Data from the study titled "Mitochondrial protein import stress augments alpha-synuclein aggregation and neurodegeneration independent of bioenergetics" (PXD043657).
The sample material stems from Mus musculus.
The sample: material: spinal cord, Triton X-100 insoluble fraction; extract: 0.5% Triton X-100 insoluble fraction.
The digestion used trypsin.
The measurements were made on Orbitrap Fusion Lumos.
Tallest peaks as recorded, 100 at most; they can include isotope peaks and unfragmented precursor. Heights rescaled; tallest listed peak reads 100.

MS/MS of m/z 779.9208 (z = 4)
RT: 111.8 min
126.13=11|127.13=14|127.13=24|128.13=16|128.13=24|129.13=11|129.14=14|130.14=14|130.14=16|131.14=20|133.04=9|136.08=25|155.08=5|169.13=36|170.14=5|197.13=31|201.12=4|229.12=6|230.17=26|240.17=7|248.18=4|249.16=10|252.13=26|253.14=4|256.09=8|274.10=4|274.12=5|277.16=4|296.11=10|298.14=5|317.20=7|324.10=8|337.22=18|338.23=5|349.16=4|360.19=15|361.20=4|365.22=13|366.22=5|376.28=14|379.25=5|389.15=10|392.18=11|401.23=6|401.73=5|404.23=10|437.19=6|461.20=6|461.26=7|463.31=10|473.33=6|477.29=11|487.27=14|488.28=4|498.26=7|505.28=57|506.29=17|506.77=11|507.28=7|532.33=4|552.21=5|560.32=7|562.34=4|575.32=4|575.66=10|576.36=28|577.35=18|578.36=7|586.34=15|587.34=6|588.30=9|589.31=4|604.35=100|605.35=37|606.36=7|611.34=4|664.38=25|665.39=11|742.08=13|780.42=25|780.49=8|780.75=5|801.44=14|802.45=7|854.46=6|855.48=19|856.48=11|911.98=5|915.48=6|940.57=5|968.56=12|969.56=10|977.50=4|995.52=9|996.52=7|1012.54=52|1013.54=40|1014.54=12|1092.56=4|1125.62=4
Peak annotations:
* 376.28 = y1
* 463.31 = y2
* 664.38 = y4
* 801.44 = y5
* 401.23 = y5^2
* 915.48 = y6
* 1012.54 = y7
* 506.77 = y7^2
* 1125.62 = y8
* 317.20 = b1
* 404.23 = b2
* 505.28 = b3
* 604.35 = b4
* 855.48 = b7
* 968.56 = b8
* 560.32 = y3-NH3
* 995.52 = y7-NH3
* 498.26 = y7-NH3^2
* 487.27 = b3-H2O
* 586.34 = b4-H2O
* 477.29 = a3
* 576.36 = a4
* 940.57 = a8
* 155.08 = internal-PG
* 169.13 = internal-VP-CO
* 197.13 = internal-VP
* 201.12 = internal-TV
* 229.12 = internal-LD
* 249.16 = internal-YL-CO
* 252.13 = internal-PPG
* 274.12 = internal-LC(cam)
* 277.16 = internal-YL
* 296.11 = internal-C(cam)Y-CO
* 324.10 = internal-C(cam)Y
* 349.16 = internal-PNH
* 360.19 = internal-PVY
* 365.22 = internal-PPGL
* 389.15 = internal-DLC(cam)
* 392.18 = internal-YLD
* 437.19 = internal-LC(cam)Y
* 552.21 = internal-DLC(cam)Y
* 588.30 = internal-PVYLD
* 133.04 = immonium C(cam)
* 136.08 = immonium Y
* 230.17 = whole tag
* 126.13 = tag reporter
* 127.13 = tag reporter
* 127.13 = tag reporter
* 128.13 = tag reporter
* 128.13 = tag reporter
* 129.13 = tag reporter
* 129.14 = tag reporter
* 130.14 = tag reporter
* 130.14 = tag reporter
* 131.14 = tag reporter
* 170.14 = internal-VP-CO 13C
* 253.14 = internal-PPG 13C
* 361.20 = internal-PVY 13C
* 366.22 = internal-PPGL 13C
* 401.73 = y5^2 13C
* 488.28 = b3-H2O 13C
* 506.29 = b3 13C
* 507.28 = y7^2 13C
* 577.35 = a4 13C
* 578.36 = a4 13C2
* 587.34 = b4-H2O 13C
* 589.31 = internal-PVYLD 13C
* 605.35 = b4 13C
* 606.36 = b4 13C2
* 665.39 = y4 13C
* 802.45 = y5 13C
* 856.48 = b7 13C
* 969.56 = b8 13C
* 996.52 = y7-NH3 13C
* 1013.54 = y7 13C
* 1014.54 = y7 13C2
Possible identities:
1. (tmt)-SSTVPPGLPVYLDLC(cam)YIPNHSNSK(tmt) - 99%
Modified residues: a TMT 6/10/11-plex tag on the N-terminus, carbamidomethylation on C15 and a TMT 6/10/11-plex tag on K24
Chemical formula: C135[13C]8H224N32[15N]2O41S
Intensity explained: 87%
Cleavages seen: 13 of 23
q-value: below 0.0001
Organism: Mus musculus
Precursor neutral mass: 3115.654 Da
Order not fixed by the main ion series: P5-G7, P9-Y16, S21-N22